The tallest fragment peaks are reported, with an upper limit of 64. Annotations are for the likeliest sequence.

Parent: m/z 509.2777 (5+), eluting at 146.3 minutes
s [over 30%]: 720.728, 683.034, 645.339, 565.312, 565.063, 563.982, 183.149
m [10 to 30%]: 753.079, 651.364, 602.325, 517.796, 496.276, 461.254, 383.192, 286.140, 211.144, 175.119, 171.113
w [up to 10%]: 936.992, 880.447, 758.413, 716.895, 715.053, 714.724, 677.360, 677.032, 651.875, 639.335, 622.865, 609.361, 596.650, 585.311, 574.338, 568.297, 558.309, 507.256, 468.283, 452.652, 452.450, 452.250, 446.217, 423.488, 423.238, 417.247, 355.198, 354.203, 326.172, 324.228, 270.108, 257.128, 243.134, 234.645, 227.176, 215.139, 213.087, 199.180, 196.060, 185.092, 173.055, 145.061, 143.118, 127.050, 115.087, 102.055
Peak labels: imm. E = 102.055, a(2) = 143.118, int. GD-CO = 145.061, b(2) = 171.113, int. GD = 173.055, y(1) = 175.119, int. PL-CO = 183.149, int. DP-CO = 185.092, int. LL-CO = 199.180, int. PL = 211.144, int. DP = 213.087, int. LE-CO = 215.139, int. LL = 227.176, int. LE = 243.134, int. GDP = 270.108, b(3) = 286.140, int. PLL = 324.228, int. DPL = 326.172, a(4) = 355.198, b(4) = 383.192, y(3) = 417.247, int. TRMG = 446.217, y(7)-H2O 2+ = 452.250, y(7) 2+ = 461.254, a(5) = 468.283, b(5) = 496.276, y(8) 2+ = 517.796, y(14) 3+ = 563.982, int. PLLED = 568.297, y(9) 2+ = 574.338, y(15) 3+ = 602.325, b(6) = 609.361, y(10) 2+ = 622.865, y(16) 3+ = 645.339, y(5) = 651.364, y(17) 3+ = 683.034, y(12) 2+ = 716.895, y(18) 3+ = 720.728, y(19) 3+ = 753.079
Top candidate: IGDPLLEDTRMGPLINRPHLER
Confidence in the match: almost certain
Modifications: none
Formula: C110H184N34O33S
Explained intensity: 81%
Order taken from the database: I1-G2, T9-R10, M11-G12, N16-R17, P18-H19, L20-E21

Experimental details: Species of origin: Homo sapiens. Conditions of this sample: method: Q Exactive, LC-MS/MS. Proteins were proteolysed with trypsin. Fragmentation technique: HCD.